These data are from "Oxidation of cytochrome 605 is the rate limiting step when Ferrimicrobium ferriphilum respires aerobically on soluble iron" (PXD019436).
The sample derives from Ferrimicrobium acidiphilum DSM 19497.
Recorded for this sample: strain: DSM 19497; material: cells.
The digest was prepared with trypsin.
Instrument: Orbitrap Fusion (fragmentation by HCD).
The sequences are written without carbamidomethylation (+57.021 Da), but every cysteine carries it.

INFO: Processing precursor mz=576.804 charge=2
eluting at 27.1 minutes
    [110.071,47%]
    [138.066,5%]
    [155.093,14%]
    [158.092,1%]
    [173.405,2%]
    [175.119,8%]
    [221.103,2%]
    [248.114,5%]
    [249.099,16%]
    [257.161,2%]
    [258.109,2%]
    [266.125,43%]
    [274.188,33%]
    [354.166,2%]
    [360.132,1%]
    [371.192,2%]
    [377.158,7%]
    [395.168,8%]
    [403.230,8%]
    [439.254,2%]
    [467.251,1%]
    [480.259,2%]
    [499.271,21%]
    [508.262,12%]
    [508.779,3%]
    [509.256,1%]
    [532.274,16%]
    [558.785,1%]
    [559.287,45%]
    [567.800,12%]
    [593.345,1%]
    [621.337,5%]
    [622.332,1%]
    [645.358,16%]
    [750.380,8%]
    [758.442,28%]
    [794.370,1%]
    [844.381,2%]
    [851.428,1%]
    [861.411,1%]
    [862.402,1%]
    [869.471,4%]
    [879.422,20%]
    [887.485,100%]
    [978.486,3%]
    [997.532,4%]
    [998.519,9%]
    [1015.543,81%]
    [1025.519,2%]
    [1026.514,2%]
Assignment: HQELIEEVR
Conf.: 99%
Elemental formula: C49H81N15O17 | Theoretical neutral mass: 1151.5935 Da | Share of listed intensity explained: 83% | Bond coverage: 8 of 8 | Protein's organism: Ferrimicrobium acidiphilum | Precursor neutral mass: 1151.593 Da | Residues the ladder does not order: none
Marked peaks:
m/z 110.071: immonium H
m/z 158.092: y1-NH3
m/z 175.119: y1
m/z 248.114: b2-H2O
m/z 249.099: b2-NH3
m/z 257.161: y2-NH3
m/z 258.109: internal QE
m/z 266.125: b2
m/z 274.188: y2
m/z 371.192: internal QEL
m/z 377.158: b3-H2O
m/z 395.168: b3
m/z 403.230: y3
m/z 499.271: y8-H2O^2+
m/z 532.274: y4
m/z 567.800: parent-H2O^2+
m/z 593.345: a5
m/z 621.337: b5
m/z 645.358: y5
m/z 750.380: b6
m/z 758.442: y6
m/z 851.428: a7
m/z 861.411: b7-H2O
m/z 862.402: b7-NH3
m/z 869.471: y7-H2O
m/z 879.422: b7
m/z 887.485: y7
m/z 978.486: b8
m/z 997.532: y8-H2O
m/z 998.519: y8-NH3
m/z 1015.543: y8